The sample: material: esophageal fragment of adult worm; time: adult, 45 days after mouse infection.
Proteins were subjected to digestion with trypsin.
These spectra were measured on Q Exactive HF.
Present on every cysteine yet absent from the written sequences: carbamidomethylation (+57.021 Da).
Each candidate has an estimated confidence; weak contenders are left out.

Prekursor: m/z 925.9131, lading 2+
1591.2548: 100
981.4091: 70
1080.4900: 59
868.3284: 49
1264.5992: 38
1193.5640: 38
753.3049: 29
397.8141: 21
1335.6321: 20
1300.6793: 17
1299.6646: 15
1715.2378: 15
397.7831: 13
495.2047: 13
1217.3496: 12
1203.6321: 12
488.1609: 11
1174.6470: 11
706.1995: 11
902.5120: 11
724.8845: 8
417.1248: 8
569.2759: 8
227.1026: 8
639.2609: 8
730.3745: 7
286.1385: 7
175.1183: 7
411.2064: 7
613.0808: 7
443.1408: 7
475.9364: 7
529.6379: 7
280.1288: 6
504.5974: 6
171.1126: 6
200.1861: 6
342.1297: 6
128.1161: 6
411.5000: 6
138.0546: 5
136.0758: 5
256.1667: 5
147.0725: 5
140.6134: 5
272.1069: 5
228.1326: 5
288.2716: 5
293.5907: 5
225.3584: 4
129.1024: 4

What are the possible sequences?
GDEDVAALVIDNGSGMCK (prob. 0.99)

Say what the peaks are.
ion	m/z
y1-18	129.1024
internal VA	171.1126
internal AAL	256.1667
internal DVA	286.1385
b4	417.1248
y4	495.2047
y6	639.2609
y7	753.3049
y8	868.3284
y9	981.4091
y10	1080.4900
y11	1193.5640
y12	1264.5992
y13	1335.6321